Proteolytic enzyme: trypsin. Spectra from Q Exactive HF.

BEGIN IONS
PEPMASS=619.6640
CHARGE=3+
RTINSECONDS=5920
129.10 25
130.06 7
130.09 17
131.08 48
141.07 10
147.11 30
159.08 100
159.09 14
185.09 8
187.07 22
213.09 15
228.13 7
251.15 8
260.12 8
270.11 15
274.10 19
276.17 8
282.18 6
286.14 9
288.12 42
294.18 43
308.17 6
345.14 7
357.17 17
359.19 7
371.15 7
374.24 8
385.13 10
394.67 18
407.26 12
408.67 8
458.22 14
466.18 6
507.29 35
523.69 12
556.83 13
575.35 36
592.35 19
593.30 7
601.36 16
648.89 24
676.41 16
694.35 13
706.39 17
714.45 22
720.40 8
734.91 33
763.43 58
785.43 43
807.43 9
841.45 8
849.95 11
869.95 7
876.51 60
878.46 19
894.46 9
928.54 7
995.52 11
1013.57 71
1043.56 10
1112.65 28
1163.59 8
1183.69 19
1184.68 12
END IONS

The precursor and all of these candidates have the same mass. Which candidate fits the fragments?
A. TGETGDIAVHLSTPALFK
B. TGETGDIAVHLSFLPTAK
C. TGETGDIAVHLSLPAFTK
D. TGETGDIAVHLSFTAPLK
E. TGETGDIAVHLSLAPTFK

The answer is A. b and y ions that find a matching peak: 21 for A, 18 for B, 18 for C, 18 for D and 19 for E.

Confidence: 99%
Peaks accounted for: 129.10 -> y1-18, 130.09 -> y1-17, 131.08 -> a2, 141.07 -> b2-18, 147.11 -> y1, 159.08 -> b2, 187.07 -> int GE, 251.15 -> int HL, 260.12 -> a3, 270.11 -> b3-18, 274.10 -> int TGD, 276.17 -> y2-18, 282.18 -> int PAL, 286.14 -> int GDI, 288.12 -> b3, 294.18 -> y2, 308.17 -> int AVH, 345.14 -> int GETG, 357.17 -> int GDIA, 371.15 -> b4-18, 407.26 -> y3, 507.29 -> y9^2, 556.83 -> y10^2, 575.35 -> y5, 592.35 -> y11^2, 648.89 -> y12^2, 676.41 -> y6, 706.39 -> y13^2, 734.91 -> y14^2, 763.43 -> y7, 785.43 -> y15^2, 849.95 -> y16^2, 869.95 -> y17-17^2, 876.51 -> y8, 878.46 -> y17^2, 1013.57 -> y9, 1112.65 -> y10, 1183.69 -> y11